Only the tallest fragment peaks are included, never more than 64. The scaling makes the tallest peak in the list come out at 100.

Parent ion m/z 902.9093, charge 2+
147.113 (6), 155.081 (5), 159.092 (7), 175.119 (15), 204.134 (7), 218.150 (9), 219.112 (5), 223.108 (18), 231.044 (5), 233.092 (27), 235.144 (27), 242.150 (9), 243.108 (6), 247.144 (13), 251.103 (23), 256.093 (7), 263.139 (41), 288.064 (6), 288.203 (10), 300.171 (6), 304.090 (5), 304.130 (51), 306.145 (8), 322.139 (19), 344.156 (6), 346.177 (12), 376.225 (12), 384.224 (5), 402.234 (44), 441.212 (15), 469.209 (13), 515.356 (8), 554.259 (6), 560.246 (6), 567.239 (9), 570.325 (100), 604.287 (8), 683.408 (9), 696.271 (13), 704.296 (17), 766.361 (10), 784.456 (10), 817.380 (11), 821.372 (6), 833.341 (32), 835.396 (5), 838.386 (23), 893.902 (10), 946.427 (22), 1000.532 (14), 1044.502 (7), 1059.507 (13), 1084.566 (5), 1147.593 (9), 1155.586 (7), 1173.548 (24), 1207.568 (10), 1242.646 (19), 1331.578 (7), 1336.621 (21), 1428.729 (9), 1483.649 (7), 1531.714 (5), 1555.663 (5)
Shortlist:
1. YSAFYNLLHC(gsh)LR - 90%
Chemical formula: C80H117N21O23S2
Calculated mass: 1803.8073 Da
Share of listed intensity explained: 36%
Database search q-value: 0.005
Observed mass: 1803.804 Da
Residues whose order the peaks leave open: H9-C10
Peak identities:
147.113 6 unassigned
155.081 5 unassigned
159.092 7 unassigned
175.119 15 y(1)
204.134 7 unassigned
218.150 9 unassigned
219.112 5 unassigned
223.108 18 a(2)
231.044 5 unassigned
233.092 27 b(2)-H2O
235.144 27 unassigned
242.150 9 unassigned
243.108 6 unassigned
247.144 13 unassigned
251.103 23 b(2)
256.093 7 unassigned
263.139 41 unassigned
288.064 6 unassigned
288.203 10 y(2)
300.171 6 unassigned
304.090 5 unassigned
304.130 51 b(3)-H2O
306.145 8 int. SAF
322.139 19 b(3)
344.156 6 unassigned
346.177 12 unassigned
376.225 12 unassigned
384.224 5 unassigned
402.234 44 unassigned
441.212 15 a(4)
469.209 13 b(4)
515.356 8 unassigned
554.259 6 unassigned
560.246 6 unassigned
567.239 9 unassigned
570.325 100 unassigned
604.287 8 unassigned
683.408 9 unassigned
696.271 13 unassigned
704.296 17 unassigned
766.361 10 unassigned
784.456 10 unassigned
817.380 11 unassigned
821.372 6 y(11)^2
833.341 32 y(4)
835.396 5 unassigned
838.386 23 unassigned
893.902 10 precursor-H2O^2
946.427 22 y(5)
1000.532 14 unassigned
1044.502 7 unassigned
1059.507 13 y(6)
1084.566 5 unassigned
1147.593 9 unassigned
1155.586 7 unassigned
1173.548 24 y(7)
1207.568 10 unassigned
1242.646 19 unassigned
1331.578 7 unassigned
1336.621 21 y(8)
1428.729 9 unassigned
1483.649 7 unassigned
1531.714 5 unassigned
1555.663 5 unassigned

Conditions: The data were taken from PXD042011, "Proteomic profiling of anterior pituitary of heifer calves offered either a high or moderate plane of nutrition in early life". Material from Bos taurus was analysed. Sample details: material: anterior pituitary; time: 21 weeks of age. Cleaved with trypsin. Tandem mass spectra were obtained on Q Exactive HF by means of HCD fragmentation.